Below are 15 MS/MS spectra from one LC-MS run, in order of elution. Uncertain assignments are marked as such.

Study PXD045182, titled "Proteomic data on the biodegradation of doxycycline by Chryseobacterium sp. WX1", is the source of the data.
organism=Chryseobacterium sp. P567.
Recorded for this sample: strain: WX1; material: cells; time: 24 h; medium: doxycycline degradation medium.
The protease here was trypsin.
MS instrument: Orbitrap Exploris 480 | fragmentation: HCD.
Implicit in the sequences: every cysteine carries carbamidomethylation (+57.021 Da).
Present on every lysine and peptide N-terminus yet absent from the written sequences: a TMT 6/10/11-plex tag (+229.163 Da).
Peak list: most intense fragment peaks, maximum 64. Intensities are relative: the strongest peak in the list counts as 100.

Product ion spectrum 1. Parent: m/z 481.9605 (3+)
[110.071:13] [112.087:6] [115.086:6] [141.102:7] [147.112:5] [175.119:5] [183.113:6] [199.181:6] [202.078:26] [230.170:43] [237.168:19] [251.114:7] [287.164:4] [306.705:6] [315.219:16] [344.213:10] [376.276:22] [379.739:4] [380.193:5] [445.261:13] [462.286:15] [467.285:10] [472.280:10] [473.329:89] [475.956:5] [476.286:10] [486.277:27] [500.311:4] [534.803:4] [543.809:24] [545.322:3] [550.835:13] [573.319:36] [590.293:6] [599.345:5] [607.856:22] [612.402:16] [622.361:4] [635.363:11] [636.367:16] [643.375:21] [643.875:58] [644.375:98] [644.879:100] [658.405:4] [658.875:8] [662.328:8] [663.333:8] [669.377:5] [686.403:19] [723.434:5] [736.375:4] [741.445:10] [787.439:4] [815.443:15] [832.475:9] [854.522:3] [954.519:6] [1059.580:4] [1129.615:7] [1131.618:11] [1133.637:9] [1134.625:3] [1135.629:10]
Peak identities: {"376.276": "y1", "473.329": "y2", "237.168": "y2^2+", "315.219": "y3^2+", "379.739": "y4^2+", "500.311": "y6^2+", "550.835": "y7^2+", "344.213": "b1", "445.261": "b2", "573.319": "b3", "686.403": "b4", "815.443": "b5", "486.277": "b6^2+", "534.803": "b7^2+", "612.402": "y3-NH3", "306.705": "y3-NH3^2+", "741.445": "y4-NH3", "854.522": "y5-NH3", "669.377": "b4-NH3", "954.519": "b6-NH3", "545.322": "a3", "658.405": "a4", "475.956": "parent-H2O^3+", "476.286": "parent-NH3^3+", "112.087": "imm(R-NH3)", "230.170": "whole tag"}
Putative peptide: NTQLERPK - almost certain
Error: -1.0 ppm
Observed mass: 1442.860 Da

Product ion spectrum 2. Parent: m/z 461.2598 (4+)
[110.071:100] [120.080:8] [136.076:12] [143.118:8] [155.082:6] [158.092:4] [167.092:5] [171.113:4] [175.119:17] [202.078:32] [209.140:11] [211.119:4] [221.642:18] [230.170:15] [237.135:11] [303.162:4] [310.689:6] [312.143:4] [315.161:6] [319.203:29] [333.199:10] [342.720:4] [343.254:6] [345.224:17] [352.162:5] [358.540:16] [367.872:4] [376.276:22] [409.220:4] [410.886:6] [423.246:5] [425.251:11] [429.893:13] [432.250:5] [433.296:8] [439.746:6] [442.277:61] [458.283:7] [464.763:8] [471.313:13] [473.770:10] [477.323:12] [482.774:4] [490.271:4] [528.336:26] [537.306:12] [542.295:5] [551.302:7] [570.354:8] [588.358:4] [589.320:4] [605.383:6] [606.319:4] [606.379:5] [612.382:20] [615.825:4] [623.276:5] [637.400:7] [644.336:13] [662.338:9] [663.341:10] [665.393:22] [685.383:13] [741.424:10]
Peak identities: {"175.119": "y1", "345.224": "y3", "442.277": "y4", "221.642": "y4^2+", "612.382": "y6", "741.424": "y7", "439.746": "y8^2+", "490.271": "y9^2+", "589.320": "y11^2+", "343.254": "b1", "471.313": "b2", "528.336": "b3", "665.393": "b4", "333.199": "b4^2+", "432.250": "b6^2+", "482.774": "b7^2+", "551.302": "b8^2+", "367.872": "b8^3+", "615.825": "b9^2+", "410.886": "b9^3+", "644.336": "b10^2+", "429.893": "b10^3+", "158.092": "y1-NH3", "425.251": "y4-NH3", "423.246": "b6-H2O^2+", "473.770": "b7-H2O^2+", "542.295": "b8-H2O^2+", "637.400": "a4", "143.118": "int GL-CO", "155.082": "int PG", "171.113": "int GL", "623.276": "int PTTHEG", "110.071": "imm(H)", "230.170": "whole tag"}
Putative peptide: LQGHPTTHEGLPGIR - almost certain
Error: -0.5 ppm
Observed mass: 1841.010 Da

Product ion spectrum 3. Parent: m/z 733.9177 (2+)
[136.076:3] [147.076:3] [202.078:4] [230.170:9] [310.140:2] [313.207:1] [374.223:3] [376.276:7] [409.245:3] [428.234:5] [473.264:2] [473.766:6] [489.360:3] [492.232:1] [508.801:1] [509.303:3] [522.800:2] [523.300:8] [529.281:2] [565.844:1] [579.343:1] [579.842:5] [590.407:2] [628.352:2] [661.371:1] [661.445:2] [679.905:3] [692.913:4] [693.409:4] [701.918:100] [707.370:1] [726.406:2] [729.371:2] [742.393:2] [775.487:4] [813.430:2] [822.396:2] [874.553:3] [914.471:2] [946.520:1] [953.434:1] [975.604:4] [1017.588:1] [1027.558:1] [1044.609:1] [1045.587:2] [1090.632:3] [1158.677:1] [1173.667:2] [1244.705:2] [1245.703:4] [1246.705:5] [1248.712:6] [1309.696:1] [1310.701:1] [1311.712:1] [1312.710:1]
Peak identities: {"376.276": "y1", "489.360": "y2", "590.407": "y3", "661.445": "y4", "775.487": "y5", "874.553": "y6", "975.604": "y7", "1090.632": "y8", "492.232": "b2", "428.234": "b2-CH4SO", "529.281": "b3-CH4SO", "628.352": "b4-CH4SO", "742.393": "b5-CH4SO", "813.430": "b6-CH4SO", "1027.558": "b8-CH4SO", "701.918": "parent-CH4SO^2+", "230.170": "whole tag"}
Putative peptide: M[Oxidation]DTVNATLK - highly likely
Error: -0.5 ppm
Observed mass: 1465.821 Da

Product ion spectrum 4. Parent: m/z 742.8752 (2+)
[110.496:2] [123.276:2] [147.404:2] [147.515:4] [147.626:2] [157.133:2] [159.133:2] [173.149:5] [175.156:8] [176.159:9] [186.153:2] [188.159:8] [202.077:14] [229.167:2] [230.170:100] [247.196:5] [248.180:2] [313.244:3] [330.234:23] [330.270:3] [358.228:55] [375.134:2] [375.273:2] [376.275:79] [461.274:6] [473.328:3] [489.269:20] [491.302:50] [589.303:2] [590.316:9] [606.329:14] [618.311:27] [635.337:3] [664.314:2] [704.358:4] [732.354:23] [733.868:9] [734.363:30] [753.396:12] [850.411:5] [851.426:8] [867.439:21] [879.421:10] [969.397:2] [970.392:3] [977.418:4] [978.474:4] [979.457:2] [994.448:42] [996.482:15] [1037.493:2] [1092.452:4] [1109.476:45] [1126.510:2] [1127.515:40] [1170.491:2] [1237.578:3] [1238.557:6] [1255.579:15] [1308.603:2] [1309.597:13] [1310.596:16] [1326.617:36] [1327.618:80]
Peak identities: {"376.275": "y1", "491.302": "y2", "606.329": "y3", "753.396": "y4", "867.439": "y5", "996.482": "y6", "1127.515": "y7", "358.228": "b1", "489.269": "b2", "618.311": "b3", "732.354": "b4", "879.421": "b5", "994.448": "b6", "1109.476": "b7", "589.303": "y3-NH3", "850.411": "y5-NH3", "978.474": "y6-H2O", "979.457": "y6-NH3", "977.418": "b6-NH3", "1092.452": "b7-NH3", "330.234": "a1", "461.274": "a2", "590.316": "a3", "704.358": "a4", "851.426": "a5", "733.868": "parent-H2O^2+", "734.363": "parent-NH3^2+", "375.134": "int MEN", "230.170": "whole tag"}
Putative peptide: QMENFDDK - almost certain
Error: -1.6 ppm
Observed mass: 1483.736 Da

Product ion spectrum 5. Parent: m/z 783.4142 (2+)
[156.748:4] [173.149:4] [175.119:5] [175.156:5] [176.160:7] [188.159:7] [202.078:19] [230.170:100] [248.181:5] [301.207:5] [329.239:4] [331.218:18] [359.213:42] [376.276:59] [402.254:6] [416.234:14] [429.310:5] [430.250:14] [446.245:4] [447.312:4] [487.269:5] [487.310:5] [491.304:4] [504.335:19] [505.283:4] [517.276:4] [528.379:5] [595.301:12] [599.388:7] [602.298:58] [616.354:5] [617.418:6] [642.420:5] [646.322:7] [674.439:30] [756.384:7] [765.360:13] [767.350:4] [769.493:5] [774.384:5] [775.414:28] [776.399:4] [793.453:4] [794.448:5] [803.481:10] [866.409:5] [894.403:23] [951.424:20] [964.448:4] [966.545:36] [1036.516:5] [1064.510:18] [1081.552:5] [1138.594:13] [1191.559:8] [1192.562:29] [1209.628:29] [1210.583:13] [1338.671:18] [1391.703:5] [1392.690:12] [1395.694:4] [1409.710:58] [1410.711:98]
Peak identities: {"376.276": "y1", "491.304": "y2", "359.213": "b1", "446.245": "b2", "646.322": "b4", "774.384": "b5", "331.218": "a1", "230.170": "whole tag"}
Putative peptide: ESAEQGMLDK - almost certain
Error: -2.2 ppm
Observed mass: 1564.814 Da

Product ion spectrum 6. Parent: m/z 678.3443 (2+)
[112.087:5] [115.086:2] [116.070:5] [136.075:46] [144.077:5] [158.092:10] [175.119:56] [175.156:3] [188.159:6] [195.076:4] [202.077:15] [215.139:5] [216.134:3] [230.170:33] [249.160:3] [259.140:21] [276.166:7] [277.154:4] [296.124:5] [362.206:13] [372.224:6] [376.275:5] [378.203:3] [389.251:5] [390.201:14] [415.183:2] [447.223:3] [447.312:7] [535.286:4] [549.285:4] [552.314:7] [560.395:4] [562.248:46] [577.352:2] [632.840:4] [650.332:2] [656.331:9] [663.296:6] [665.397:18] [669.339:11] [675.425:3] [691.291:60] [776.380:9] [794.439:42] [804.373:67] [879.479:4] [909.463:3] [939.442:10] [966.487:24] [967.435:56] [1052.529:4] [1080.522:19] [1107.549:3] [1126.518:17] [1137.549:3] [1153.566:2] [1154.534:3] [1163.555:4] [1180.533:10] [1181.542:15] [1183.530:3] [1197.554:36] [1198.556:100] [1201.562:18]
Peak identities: {"175.119": "y1", "276.166": "y2", "389.251": "y3", "552.314": "y4", "665.397": "y5", "794.439": "y6", "909.463": "y7", "966.487": "y8", "390.201": "b1", "447.223": "b2", "562.248": "b3", "691.291": "b4", "804.373": "b5", "967.435": "b6", "1080.522": "b7", "158.092": "y1-NH3", "259.140": "y2-NH3", "372.224": "y3-NH3", "535.286": "y4-NH3", "1163.555": "b8-H2O", "362.206": "a1", "663.296": "a4", "776.380": "a5", "939.442": "a6", "1052.529": "a7", "669.339": "parent-H2O^2+", "215.139": "int LT", "249.160": "int IY-CO", "277.154": "int IY", "378.203": "int YLT", "415.183": "int GDEI", "112.087": "imm(R-NH3)", "136.075": "imm(Y)", "230.170": "whole tag"}
Putative peptide: CGDEIYLTR - almost certain
Error: -1.0 ppm
Observed mass: 1354.674 Da

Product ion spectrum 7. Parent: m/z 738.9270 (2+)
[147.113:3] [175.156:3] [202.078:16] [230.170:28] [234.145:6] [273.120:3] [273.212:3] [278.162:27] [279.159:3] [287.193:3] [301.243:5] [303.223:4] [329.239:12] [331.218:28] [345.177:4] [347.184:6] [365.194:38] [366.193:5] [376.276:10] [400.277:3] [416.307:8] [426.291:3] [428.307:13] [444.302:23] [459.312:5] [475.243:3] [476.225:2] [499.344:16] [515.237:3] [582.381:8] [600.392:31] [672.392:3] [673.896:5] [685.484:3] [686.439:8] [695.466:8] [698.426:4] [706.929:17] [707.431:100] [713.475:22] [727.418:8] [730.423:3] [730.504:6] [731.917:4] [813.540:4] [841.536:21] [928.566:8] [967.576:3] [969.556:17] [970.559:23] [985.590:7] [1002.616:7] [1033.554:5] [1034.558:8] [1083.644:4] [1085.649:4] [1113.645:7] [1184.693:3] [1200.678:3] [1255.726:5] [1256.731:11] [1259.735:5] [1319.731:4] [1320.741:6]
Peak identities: {"376.276": "y1", "1033.554": "y7", "331.218": "b1", "444.302": "b2", "727.418": "b5", "459.312": "y2-CH4SO", "686.439": "y4-CH4SO", "969.556": "y7-CH4SO", "426.291": "b2-H2O", "303.223": "a1", "416.307": "a2", "706.929": "parent-CH4SO^2+", "230.170": "whole tag"}
Putative peptide: TIPADNLM[Oxidation]K - highly likely
Error: -2.0 ppm
Observed mass: 1475.839 Da

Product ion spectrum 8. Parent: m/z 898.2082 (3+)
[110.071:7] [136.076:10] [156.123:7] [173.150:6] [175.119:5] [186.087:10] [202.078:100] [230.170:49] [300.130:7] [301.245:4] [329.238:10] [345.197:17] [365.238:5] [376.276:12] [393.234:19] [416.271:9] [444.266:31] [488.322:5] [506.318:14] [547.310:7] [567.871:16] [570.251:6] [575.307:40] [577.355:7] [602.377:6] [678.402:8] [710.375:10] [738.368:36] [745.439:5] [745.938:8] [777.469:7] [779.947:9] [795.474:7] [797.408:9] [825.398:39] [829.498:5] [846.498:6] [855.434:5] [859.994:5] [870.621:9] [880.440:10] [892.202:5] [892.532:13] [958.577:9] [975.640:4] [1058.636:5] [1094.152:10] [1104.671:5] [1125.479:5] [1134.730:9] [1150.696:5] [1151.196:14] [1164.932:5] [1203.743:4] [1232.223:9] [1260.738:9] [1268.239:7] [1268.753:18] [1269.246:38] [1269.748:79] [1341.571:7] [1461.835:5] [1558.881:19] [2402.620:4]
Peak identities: {"376.276": "y1", "975.640": "y4", "488.322": "y4^2+", "1104.671": "y5", "1203.743": "y6", "602.377": "y6^2+", "1461.835": "y8", "1558.881": "y9", "779.947": "y9^2+", "958.577": "y10^2+", "1058.636": "y12^2+", "1094.152": "y13^2+", "1150.696": "y14^2+", "393.234": "b1", "506.318": "b2", "577.355": "b3", "678.402": "b4", "777.469": "b5", "1134.730": "b6", "567.871": "b6^2+", "745.439": "b9^2+", "365.238": "a1", "892.202": "parent-H2O^3+", "892.532": "parent-NH3^3+", "136.076": "imm(Y)", "230.170": "whole tag", "745.938": "b9^2+ 13C"}
Putative peptide: YIATVKPEEVEQNKK - almost certain
Error: +1.7 ppm
Observed mass: 2691.603 Da

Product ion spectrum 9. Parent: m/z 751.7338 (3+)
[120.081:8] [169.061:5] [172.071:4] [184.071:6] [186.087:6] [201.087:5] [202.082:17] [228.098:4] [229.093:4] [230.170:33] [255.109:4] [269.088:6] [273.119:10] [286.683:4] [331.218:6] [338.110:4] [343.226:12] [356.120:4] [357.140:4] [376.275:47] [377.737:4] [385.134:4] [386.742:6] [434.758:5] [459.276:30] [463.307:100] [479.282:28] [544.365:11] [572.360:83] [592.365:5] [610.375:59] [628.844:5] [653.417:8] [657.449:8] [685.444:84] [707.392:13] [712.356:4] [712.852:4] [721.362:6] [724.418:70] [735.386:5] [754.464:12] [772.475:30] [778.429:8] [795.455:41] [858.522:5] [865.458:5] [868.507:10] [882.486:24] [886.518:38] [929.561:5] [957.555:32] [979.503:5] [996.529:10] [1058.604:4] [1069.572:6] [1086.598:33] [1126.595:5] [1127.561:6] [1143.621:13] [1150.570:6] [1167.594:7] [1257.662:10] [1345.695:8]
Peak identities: {"376.275": "y1", "463.307": "y2", "610.375": "y3", "724.418": "y4", "795.455": "y5", "882.486": "y6", "996.529": "y7", "1167.594": "y9", "331.218": "b1", "459.276": "b2", "572.360": "b3", "685.444": "b4", "772.475": "b5", "886.518": "b6", "957.555": "b7", "1086.598": "b8", "1143.621": "b9", "1257.662": "b10", "592.365": "y3-H2O", "707.392": "y4-NH3", "778.429": "y5-NH3", "865.458": "y6-NH3", "979.503": "y7-NH3", "1150.570": "y9-NH3", "754.464": "b5-H2O", "868.507": "b6-H2O", "1069.572": "b8-NH3", "1126.595": "b9-NH3", "544.365": "a3", "657.449": "a4", "858.522": "a6", "929.561": "a7", "1058.604": "a8", "172.071": "int GN", "184.071": "int SN-H2O", "186.087": "int NA", "201.087": "int AE", "202.082": "int SN", "229.093": "int NN", "255.109": "int SNA-H2O", "273.119": "int SNA", "120.081": "imm(F)", "230.170": "whole tag"}
Putative peptide: TQLISNAEGNNSANFSK - almost certain
Error: -0.3 ppm
Observed mass: 2252.180 Da

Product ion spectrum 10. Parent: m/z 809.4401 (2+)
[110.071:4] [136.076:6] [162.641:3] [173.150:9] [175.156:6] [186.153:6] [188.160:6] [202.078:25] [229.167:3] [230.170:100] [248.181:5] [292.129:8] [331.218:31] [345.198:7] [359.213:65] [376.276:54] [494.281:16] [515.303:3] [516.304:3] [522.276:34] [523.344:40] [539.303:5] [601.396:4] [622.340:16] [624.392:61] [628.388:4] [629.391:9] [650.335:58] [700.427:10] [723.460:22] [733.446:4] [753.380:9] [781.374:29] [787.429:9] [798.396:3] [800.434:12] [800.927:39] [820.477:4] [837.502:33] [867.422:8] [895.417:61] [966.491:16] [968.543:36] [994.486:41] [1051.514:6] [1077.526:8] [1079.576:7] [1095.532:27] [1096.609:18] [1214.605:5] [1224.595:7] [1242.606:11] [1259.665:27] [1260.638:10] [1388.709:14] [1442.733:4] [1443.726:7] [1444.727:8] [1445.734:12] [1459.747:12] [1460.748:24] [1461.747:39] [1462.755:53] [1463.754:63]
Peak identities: {"376.276": "y1", "523.344": "y2", "624.392": "y3", "723.460": "y4", "837.502": "y5", "968.543": "y6", "1096.609": "y7", "1259.665": "y8", "359.213": "b1", "522.276": "b2", "650.335": "b3", "781.374": "b4", "895.417": "b5", "994.486": "b6", "1095.532": "b7", "1242.606": "b8", "820.477": "y5-NH3", "1079.576": "y7-NH3", "1077.526": "b7-H2O", "1224.595": "b8-H2O", "331.218": "a1", "494.281": "a2", "622.340": "a3", "753.380": "a4", "867.422": "a5", "966.491": "a6", "1214.605": "a8", "800.434": "parent-H2O^2+", "800.927": "parent-NH3^2+", "292.129": "int YQ", "136.076": "imm(Y)", "230.170": "whole tag"}
Putative peptide: EYQMNVTFK - almost certain
Error: +1.1 ppm
Observed mass: 1616.866 Da

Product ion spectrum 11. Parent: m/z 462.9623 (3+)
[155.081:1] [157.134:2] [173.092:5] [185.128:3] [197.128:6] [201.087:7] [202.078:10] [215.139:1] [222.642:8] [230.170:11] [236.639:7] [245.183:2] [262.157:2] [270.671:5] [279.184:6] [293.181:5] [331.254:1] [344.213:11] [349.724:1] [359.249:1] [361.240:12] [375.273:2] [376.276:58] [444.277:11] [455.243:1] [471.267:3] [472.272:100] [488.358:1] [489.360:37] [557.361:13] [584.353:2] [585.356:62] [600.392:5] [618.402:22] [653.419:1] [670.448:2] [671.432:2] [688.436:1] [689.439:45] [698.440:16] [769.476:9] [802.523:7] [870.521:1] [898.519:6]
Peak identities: {"376.276": "y1", "489.360": "y2", "245.183": "y2^2+", "618.402": "y3", "689.439": "y4", "802.523": "y5", "344.213": "b1", "472.272": "b2", "585.356": "b3", "698.440": "b4", "769.476": "b5", "898.519": "b6", "359.249": "y1-NH3", "600.392": "y3-H2O", "671.432": "y4-H2O", "455.243": "b2-NH3", "444.277": "a2", "557.361": "a3", "670.448": "a4", "870.521": "a6", "157.134": "int IA-CO", "173.092": "int AE-CO", "185.128": "int IA", "201.087": "int AE", "230.170": "whole tag"}
Putative peptide: NQIIAEIK - more likely than not / NQLLAEIK - less likely
Leucine and isoleucine cannot be told apart here.
Observed mass: 1385.865 Da

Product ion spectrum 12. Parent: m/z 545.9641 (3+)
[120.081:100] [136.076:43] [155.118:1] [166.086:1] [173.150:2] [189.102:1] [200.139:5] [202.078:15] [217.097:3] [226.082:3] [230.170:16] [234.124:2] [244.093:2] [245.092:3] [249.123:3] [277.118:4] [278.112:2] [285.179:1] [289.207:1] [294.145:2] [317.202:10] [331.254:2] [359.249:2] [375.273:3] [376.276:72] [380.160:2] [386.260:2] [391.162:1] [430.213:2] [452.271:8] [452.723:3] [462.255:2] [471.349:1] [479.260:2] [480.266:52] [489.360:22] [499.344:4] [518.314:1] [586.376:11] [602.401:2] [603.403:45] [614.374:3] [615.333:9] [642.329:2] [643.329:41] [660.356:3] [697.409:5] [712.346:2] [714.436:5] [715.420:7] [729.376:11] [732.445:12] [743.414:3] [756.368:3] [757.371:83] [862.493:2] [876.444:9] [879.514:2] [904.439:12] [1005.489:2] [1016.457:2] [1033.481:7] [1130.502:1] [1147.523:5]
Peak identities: {"376.276": "y1", "489.360": "y2", "603.403": "y3", "732.445": "y4", "879.514": "y5", "317.202": "b1", "480.266": "b2", "643.329": "b3", "757.371": "b4", "904.439": "b5", "1033.481": "b6", "1147.523": "b7", "359.249": "y1-NH3", "471.349": "y2-H2O", "586.376": "y3-NH3", "714.436": "y4-H2O", "715.420": "y4-NH3", "862.493": "y5-NH3", "462.255": "b2-H2O", "1016.457": "b6-NH3", "1130.502": "b7-NH3", "289.207": "a1", "452.271": "a2", "615.333": "a3", "729.376": "a4", "876.444": "a5", "1005.489": "a6", "226.082": "int EN-H2O", "244.093": "int EN", "249.123": "int FE-CO", "277.118": "int FE", "278.112": "int YN", "391.162": "int NFE", "120.081": "imm(F)", "136.076": "imm(Y)", "230.170": "whole tag"}
Putative peptide: SYYNFENIK - almost certain
Error: -0.3 ppm
Observed mass: 1634.870 Da

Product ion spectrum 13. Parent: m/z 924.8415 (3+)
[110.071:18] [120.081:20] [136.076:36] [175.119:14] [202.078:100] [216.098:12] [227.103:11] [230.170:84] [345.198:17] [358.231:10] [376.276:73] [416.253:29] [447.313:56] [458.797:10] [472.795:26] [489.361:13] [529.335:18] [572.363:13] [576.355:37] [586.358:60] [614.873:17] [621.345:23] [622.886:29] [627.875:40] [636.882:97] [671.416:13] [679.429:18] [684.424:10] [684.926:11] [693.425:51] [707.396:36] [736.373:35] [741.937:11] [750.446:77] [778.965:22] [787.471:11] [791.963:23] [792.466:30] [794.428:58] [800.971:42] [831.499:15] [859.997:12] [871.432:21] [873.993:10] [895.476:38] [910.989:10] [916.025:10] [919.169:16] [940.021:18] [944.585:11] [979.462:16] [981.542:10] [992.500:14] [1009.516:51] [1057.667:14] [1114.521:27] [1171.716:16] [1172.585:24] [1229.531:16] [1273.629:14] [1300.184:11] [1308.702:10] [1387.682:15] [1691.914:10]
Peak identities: {"376.276": "y1", "447.313": "y2", "576.355": "y3", "707.396": "y4", "794.428": "y5", "895.476": "y6", "1009.516": "y7", "1172.585": "y8", "1273.629": "y9", "1387.682": "y10", "345.198": "b1", "831.499": "b3", "416.253": "b3^2+", "944.585": "b4", "472.795": "b4^2+", "1057.667": "b5", "529.335": "b5^2+", "1171.716": "b6", "586.358": "b6^2+", "636.882": "b7^2+", "693.425": "b8^2+", "750.446": "b9^2+", "800.971": "b10^2+", "992.500": "y7-NH3", "627.875": "b7-H2O^2+", "684.424": "b8-H2O^2+", "741.937": "b9-NH3^2+", "791.963": "b10-H2O^2+", "873.993": "b11-NH3^2+", "981.542": "b13-NH3^2+", "919.169": "parent-NH3^3+", "216.098": "int NT", "136.076": "imm(Y)", "230.170": "whole tag", "684.926": "b8-H2O^2+ 13C", "792.466": "b10-H2O^2+ 13C"}
Putative peptide: DKEILNTLNTYNTSMEAK - almost certain
Error: +1.5 ppm
Observed mass: 2771.503 Da

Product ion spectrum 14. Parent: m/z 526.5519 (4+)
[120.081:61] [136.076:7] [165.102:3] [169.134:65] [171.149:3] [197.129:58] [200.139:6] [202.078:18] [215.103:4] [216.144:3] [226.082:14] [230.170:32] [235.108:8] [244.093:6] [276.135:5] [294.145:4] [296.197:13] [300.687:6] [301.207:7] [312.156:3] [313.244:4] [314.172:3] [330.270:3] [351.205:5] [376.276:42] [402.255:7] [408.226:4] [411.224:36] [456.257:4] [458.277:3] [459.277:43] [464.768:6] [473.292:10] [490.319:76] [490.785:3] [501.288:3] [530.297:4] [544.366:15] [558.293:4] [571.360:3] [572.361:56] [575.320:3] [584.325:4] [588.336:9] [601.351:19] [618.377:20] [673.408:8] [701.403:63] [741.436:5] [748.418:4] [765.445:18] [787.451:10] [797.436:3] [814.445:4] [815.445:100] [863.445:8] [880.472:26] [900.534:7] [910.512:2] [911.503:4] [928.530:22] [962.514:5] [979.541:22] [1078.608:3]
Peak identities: {"376.276": "y1", "490.319": "y2", "618.377": "y3", "765.445": "y4", "880.472": "y5", "979.541": "y6", "1078.608": "y7", "588.336": "y8^2+", "301.207": "b1", "402.255": "b2", "459.277": "b3", "572.361": "b4", "701.403": "b5", "815.445": "b6", "928.530": "b7", "473.292": "y2-NH3", "601.351": "y3-NH3", "748.418": "y4-NH3", "863.445": "y5-NH3", "962.514": "y6-NH3", "814.445": "y12-NH3^2+", "797.436": "b6-H2O", "910.512": "b7-H2O", "911.503": "b7-NH3", "544.366": "a4", "673.408": "a5", "787.451": "a6", "900.534": "a7", "169.134": "int PV-CO", "197.129": "int PV", "215.103": "int VD", "226.082": "int EN-H2O", "244.093": "int EN", "276.135": "int FQ", "296.197": "int PVV", "314.172": "int VVD", "411.224": "int PVVD", "558.293": "int PVVDF", "120.081": "imm(F)", "230.170": "whole tag"}
Putative peptide: ATGLENLPVVDFQNK - almost certain
Error: +0.4 ppm
Observed mass: 2102.178 Da

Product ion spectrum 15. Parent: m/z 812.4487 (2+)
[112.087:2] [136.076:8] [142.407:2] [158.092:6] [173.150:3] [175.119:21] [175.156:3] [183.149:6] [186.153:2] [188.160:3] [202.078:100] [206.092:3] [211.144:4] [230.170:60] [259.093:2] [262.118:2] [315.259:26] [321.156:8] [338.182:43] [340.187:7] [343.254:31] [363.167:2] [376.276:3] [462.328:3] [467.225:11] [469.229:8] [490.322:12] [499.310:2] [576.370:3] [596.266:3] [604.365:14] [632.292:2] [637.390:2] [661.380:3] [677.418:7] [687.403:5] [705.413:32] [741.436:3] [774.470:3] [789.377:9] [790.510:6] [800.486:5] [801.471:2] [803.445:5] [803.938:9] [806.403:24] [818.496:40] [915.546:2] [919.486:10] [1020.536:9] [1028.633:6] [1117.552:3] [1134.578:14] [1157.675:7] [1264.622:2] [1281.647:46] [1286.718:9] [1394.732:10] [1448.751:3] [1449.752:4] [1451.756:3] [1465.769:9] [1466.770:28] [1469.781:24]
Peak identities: {"175.119": "y1", "338.182": "y2", "467.225": "y3", "596.266": "y4", "806.403": "y6", "919.486": "y7", "1020.536": "y8", "1134.578": "y9", "1281.647": "y10", "343.254": "b1", "490.322": "b2", "604.365": "b3", "705.413": "b4", "818.496": "b5", "915.546": "b6", "1028.633": "b7", "1157.675": "b8", "1286.718": "b9", "158.092": "y1-NH3", "321.156": "y2-NH3", "789.377": "y6-NH3", "1117.552": "y9-NH3", "1264.622": "y10-NH3", "687.403": "b4-H2O", "800.486": "b5-H2O", "801.471": "b5-NH3", "315.259": "a1", "462.328": "a2", "576.370": "a3", "677.418": "a4", "803.445": "parent-H2O^2+", "803.938": "parent-NH3^2+", "183.149": "int LP-CO", "211.144": "int LP", "259.093": "int EE", "262.118": "int FN", "340.187": "int PIE", "363.167": "int FNT", "469.229": "int PIEE", "632.292": "int PIEEY", "112.087": "imm(R-NH3)", "136.076": "imm(Y)", "230.170": "whole tag"}
Putative peptide: IFNTLPIEEYR - almost certain
Error: -2.6 ppm
Observed mass: 1622.883 Da